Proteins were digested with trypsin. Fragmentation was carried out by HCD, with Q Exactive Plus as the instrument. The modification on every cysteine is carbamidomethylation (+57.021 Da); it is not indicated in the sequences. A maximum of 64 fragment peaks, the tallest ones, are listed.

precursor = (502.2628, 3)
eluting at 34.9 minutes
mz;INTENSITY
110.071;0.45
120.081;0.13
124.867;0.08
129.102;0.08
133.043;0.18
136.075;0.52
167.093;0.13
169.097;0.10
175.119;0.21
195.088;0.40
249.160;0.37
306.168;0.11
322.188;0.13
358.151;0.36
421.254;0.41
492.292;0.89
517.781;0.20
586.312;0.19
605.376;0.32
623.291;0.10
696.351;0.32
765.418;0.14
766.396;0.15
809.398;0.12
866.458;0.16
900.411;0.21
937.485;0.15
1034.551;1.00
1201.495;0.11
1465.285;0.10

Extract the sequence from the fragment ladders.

The precursor is at m/z 502.2628, its charge is 3+, and its neutral mass is 1503.767 Da.

y series, read from the C-terminus, beginning at water plus a proton (19.018):
y1 175.119: +156.101 = R
y2 322.188: +147.069 = F
y3 421.254: +99.066 = V
y4 492.292: +71.038 = A
y5 605.376: +113.084 = L/I
y6 765.418: +160.042 = C(+57.02)
y7 866.458: +101.040 = T
y8 937.485: +71.027 = A
y9 1034.551: +97.066 = P
Difference between MH+ and the last y ion: 470.22 = residues left unassigned

Reading, N- to C-terminus: <gap 470.22>PATCLAVFR (unresolved stretches are given as masses). L stands for leucine or isoleucine, which have the same mass.

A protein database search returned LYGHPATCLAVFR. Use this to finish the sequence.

470.22 Da is LYGH, whose residues add up to 470.228.
The whole peptide comes to 1503.766 Da, against 1503.767 measured.

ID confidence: 0.99
Identified fragments: y9 = 1034.551, y4 = 492.292, imm Y = 136.075, imm H = 110.071, y3 = 421.254, internal-GH = 195.088, a2 = 249.160, internal-YGH = 358.151, y5 = 605.376, y12++ = 696.351, b8 = 900.411, y1 = 175.119, y9++ = 517.781, y10++ = 586.312, imm C(cam) = 133.043, y7 = 866.458, y8 = 937.485, y6 = 765.418, internal-GH-CO = 167.093, y2 = 322.188, imm F = 120.081, internal-PA = 169.097